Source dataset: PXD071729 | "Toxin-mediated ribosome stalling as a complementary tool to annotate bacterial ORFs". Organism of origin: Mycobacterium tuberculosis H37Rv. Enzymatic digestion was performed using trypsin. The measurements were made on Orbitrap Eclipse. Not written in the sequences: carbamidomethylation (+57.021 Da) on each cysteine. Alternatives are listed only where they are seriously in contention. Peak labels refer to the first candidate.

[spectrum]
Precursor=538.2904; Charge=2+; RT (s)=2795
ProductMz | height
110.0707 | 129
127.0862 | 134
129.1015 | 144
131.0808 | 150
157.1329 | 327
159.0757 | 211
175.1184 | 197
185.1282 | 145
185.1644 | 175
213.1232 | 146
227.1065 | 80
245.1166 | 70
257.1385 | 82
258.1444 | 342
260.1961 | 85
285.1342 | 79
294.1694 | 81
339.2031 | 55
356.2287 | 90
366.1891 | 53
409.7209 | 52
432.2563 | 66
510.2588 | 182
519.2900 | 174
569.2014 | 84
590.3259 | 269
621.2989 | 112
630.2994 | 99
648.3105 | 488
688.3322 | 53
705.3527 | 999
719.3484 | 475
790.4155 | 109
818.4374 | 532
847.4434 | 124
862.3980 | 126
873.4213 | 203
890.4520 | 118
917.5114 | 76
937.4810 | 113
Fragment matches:
175.1184,y(1)+ +R
432.2563,y(4)+ +SVA
519.2900,y(5)+ +S
590.3259,y(6)+ +A
705.3527,y(7)+ +N(+0.98)
818.4374,y(8)+ +L
409.7209,y(8)++
917.5114,y(9)+ +V
159.0757,b(2)+ +SA
258.1444,b(3)+ +V
688.3322,y(7)-NH3+
131.0808,a(2)+
First choice: SAVLN(+0.98)ASSVAR
ID confidence: 99%
Runners-up: none close
Monoisotopic mass: 1074.5669 Da; Cleavages seen: 7 of 10; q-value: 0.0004; From protein: Chaperonin GroEL 1 (groEL1, P9WPE9); Residues: 502-512; Precursor neutral mass: 1074.566 Da; Order not fixed by the main ion series: S1-A2, S8-A10